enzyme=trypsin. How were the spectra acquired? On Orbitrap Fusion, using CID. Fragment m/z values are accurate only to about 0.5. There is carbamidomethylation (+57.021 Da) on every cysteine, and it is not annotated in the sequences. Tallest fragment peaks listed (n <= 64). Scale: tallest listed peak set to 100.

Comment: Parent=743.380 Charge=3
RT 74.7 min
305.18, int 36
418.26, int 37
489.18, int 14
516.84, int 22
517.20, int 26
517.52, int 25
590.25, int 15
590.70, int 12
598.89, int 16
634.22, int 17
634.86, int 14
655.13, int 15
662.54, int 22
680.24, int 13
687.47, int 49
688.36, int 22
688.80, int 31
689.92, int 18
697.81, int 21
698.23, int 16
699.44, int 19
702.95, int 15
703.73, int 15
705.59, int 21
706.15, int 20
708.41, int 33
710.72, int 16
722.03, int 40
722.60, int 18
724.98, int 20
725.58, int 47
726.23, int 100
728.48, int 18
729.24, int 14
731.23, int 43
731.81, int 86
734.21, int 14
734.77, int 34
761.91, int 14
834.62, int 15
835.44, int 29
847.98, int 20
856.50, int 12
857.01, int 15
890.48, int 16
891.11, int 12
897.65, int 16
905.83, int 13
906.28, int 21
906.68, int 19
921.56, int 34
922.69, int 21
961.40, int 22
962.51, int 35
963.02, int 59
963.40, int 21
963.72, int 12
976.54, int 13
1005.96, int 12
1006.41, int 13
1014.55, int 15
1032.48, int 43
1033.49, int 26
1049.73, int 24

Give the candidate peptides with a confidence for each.
EFGDQELAAAFQSFGIVLSAK (0.99)

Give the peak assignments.
y_3: 305.18
y_4: 418.26
y_5 or b_10(2+): 517.20
y_11(2+): 598.89
y_7: 687.47
y_7 iso1: 688.36
b_13-H2O(2+): 688.80
b_13(2+): 697.81
y_14(2+): 705.59
y_15(2+): 761.91
y_8: 834.62
b_16(2+): 856.50
b_8 or y_17(2+): 890.48
y_9: 921.56
y_9 iso1: 922.69
b_9: 961.40
b_18(2+): 962.51
y_19(2+): 976.54
b_19(2+): 1005.96
b_10: 1032.48
b_10 iso1: 1033.49